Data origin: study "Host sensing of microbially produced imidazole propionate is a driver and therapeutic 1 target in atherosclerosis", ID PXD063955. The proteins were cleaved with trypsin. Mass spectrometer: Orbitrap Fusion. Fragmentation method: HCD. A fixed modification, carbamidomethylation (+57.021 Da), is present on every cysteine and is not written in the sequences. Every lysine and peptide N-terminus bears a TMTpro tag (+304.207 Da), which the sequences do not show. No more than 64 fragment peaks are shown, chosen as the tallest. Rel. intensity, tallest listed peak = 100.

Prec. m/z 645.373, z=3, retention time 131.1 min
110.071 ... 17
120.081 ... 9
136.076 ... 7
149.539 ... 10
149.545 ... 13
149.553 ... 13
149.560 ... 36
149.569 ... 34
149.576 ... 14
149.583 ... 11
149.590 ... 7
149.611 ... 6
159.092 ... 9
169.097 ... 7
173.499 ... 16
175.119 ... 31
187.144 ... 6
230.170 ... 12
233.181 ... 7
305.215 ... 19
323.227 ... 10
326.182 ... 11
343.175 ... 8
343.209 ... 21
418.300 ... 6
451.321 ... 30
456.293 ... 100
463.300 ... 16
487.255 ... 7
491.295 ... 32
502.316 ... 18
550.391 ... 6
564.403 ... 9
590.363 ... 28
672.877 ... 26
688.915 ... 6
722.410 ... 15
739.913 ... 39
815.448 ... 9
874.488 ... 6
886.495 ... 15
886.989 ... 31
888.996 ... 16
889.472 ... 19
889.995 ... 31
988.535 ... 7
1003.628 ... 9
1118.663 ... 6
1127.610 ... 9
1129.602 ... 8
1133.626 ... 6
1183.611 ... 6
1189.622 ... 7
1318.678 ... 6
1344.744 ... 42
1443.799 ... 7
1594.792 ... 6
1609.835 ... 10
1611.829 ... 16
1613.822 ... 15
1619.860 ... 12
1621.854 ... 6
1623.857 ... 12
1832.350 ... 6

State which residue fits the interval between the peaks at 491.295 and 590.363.
The spacing comes out at 99.068. That corresponds to valine (V), residue mass 99.068.

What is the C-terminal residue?
R (arginine).

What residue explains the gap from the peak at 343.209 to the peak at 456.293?
The spacing of 113.084 matches leucine or isoleucine (L/I), whose residue mass is 113.084.

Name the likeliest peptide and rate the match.
WVPEDKDIPAR
Reliability: confident

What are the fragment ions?
159.092 (imm(W)), 169.097 (internal PA), 175.119 (y1), 305.215 (cleaved tag), 326.182 (y3-NH3), 343.209 (y3), 456.293 (y4), 463.300 (a1), 491.295 (b1), 502.316 (y6++), 590.363 (b2), 672.877 (y9++), 722.410 (y10++), 739.913 (b7++), 1003.628 (y6), 1344.744 (y9)

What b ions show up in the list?
b1, b2 and b7.

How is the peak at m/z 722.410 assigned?
That peak, m/z 722.410, is y10++: the last 10 residues (VPEDKDIPAR), charge 2+.

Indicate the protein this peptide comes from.
Eukaryotic translation initiation factor 3 subunit B (Eif3b, Q8JZQ9), residues 471 to 481.